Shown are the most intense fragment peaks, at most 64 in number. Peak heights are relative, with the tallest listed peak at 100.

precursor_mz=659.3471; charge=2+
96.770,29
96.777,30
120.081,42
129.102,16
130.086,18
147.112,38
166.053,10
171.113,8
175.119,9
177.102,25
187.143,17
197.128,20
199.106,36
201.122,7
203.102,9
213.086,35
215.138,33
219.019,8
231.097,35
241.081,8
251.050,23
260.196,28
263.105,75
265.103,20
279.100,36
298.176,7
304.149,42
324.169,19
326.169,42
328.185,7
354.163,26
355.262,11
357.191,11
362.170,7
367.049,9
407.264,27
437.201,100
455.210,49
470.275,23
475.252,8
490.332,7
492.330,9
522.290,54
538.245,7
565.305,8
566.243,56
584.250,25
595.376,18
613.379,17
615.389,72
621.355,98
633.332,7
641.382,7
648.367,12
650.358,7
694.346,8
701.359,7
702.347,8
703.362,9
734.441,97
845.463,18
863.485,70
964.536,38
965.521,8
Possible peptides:
1. (pyro)-QELTEIVDFLK (confidence 99%)
PTMs: cyclisation to pyroglutamate on the N-terminus
Elemental formula: C61H96N12O20
Precursor error: -5.1 ppm
Share of listed intensity explained: 61%
Bonds covered: 9 of 10
Assigned peaks: 437.201: b4-18 | 621.355: y5 | 734.441: y6 | 863.485: y7 | 566.243: b5-18 | 522.290: y4 | 455.210: b4 | 120.081: imm. F | 326.169: a3 | 964.536: y8 | 147.112: y1 | 213.086: a2 | 231.097: int(TE) | 215.138: int(LT) | 260.196: y2 | 407.264: y3 | 354.163: b3 | 584.250: b5 | 197.128: int(LT-18) | 845.463: y7-18 | 130.086: y1-17 | 187.143: int(LT-28) | 129.102: y1-18 | 203.102: int(TE-28) | 475.252: int(IVDF) | 241.081: b2 | 362.170: int(VDF) | 328.185: int(IVD)

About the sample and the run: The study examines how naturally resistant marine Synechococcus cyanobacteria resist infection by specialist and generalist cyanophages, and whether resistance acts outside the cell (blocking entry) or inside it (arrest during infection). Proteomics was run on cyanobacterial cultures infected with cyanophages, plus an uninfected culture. Conditions of this sample: organism: Synechococcus; treatment: cyanophage infection. The peptides result from digestion with trypsin. Acquired on Q Exactive with HCD.